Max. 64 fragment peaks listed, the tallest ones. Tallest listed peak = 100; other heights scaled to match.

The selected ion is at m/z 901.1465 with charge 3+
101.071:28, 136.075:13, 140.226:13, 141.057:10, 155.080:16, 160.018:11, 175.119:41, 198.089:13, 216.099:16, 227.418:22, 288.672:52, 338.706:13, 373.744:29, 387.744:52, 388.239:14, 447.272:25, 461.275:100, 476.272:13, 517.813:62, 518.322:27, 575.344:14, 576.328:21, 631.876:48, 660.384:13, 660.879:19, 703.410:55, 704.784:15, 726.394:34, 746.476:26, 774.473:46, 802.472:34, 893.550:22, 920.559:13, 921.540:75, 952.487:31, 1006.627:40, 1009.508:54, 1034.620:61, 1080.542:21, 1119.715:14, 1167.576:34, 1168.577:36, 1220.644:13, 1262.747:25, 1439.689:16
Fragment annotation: y1 (175.119), y5 (726.394), y7 (952.487), y8 (1009.508), y9 (1080.542), y10 (1167.576), y13 (1439.689), b2^2+ (288.672), b4 (774.473), b4^2+ (387.744), b5 (921.540), b5^2+ (461.275), b6 (1034.620), b6^2+ (517.813), b8 (1262.747), b8^2+ (631.876), b9^2+ (660.384), a4 (746.476), a5 (893.550), a6 (1006.627), internal-GP (155.080), internal-SQ-H2O (198.089), internal-SQ (216.099), immonium Q (101.071), immonium Y (136.075), y10 M+1 (1168.577)
Top hit: [iTRAQ8plex]-RDVVFLIDGSQSAGPEFQYIR
Reliability: 99%
Other candidates: none close
Calculated monoisotopic mass: 2700.4178 Da
Mass error: -0.1 ppm
Matched intensity: 72%
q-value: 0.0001

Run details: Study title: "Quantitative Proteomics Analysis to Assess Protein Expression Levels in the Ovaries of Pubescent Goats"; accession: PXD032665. Taxon: Capra hircus. Experimental condition: strain: Anhui white goat; material: ovary; itraq mix: prepubertal and pubertal ovaries. The peptides come from proteins digested with trypsin. Data acquired on Q Exactive HF.